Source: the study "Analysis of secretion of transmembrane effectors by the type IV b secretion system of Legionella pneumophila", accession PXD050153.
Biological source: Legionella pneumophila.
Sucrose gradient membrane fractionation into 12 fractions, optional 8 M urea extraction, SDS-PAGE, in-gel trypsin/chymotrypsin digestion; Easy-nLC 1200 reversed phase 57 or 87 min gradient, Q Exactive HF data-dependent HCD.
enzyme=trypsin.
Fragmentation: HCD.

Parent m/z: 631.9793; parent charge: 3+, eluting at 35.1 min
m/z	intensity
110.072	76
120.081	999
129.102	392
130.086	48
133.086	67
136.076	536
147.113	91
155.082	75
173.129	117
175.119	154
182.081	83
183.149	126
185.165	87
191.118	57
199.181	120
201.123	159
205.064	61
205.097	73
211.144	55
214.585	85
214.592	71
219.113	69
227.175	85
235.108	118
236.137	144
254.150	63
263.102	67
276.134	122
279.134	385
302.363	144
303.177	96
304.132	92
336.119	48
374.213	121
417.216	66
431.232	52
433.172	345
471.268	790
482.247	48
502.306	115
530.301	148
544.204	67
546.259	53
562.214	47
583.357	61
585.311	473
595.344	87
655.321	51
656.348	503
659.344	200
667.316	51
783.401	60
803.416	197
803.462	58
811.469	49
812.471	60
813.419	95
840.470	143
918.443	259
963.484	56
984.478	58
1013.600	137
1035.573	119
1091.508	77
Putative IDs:
- LLM[Oxidation]GVEPGYDFANPAGAR - 99%
Monoisotopic mass: 1892.9091 Da
Precursor error: +3.7 ppm
Bond coverage: 13 of 17
Measured neutral mass: 1892.916 Da
Stretches of unproven order: P7-G8, P14-A15, G16-A17
Explained peaks:
110.072	76	unknown
120.081	999	imm(F)
129.102	392	unknown
130.086	48	unknown
133.086	67	unknown
136.076	536	imm(Y)
147.113	91	unknown
155.082	75	internal PG
173.129	117	unknown
175.119	154	y1
182.081	83	unknown
183.149	126	unknown
185.165	87	unknown
191.118	57	internal FA-CO
199.181	120	a2
201.123	159	unknown
205.064	61	internal M[Oxidation]G
205.097	73	unknown
211.144	55	unknown
214.585	85	unknown
214.592	71	unknown
219.113	69	internal FA
227.175	85	b2
235.108	118	internal DF-CO
236.137	144	y5++
254.150	63	unknown
263.102	67	internal DF
276.134	122	unknown
279.134	385	unknown
302.363	144	unknown
303.177	96	y3
304.132	92	internal M[Oxidation]GV
336.119	48	internal GYD
374.213	121	b3
417.216	66	internal LM[Oxidation]GV
431.232	52	b4
433.172	345	internal M[Oxidation]GVE
471.268	790	y5
482.247	48	unknown
502.306	115	a5
530.301	148	b5
544.204	67	unknown
546.259	53	unknown
562.214	47	unknown
583.357	61	unknown
585.311	473	y6
595.344	87	b6-CH4SO
655.321	51	unknown
656.348	503	y7
659.344	200	b6
667.316	51	unknown
783.401	60	unknown
803.416	197	y8
803.462	58	unknown
811.469	49	unknown
812.471	60	unknown
813.419	95	b8
840.470	143	unknown
918.443	259	y9
963.484	56	unknown
984.478	58	unknown
1013.600	137	unknown
1035.573	119	unknown
1091.508	77	b10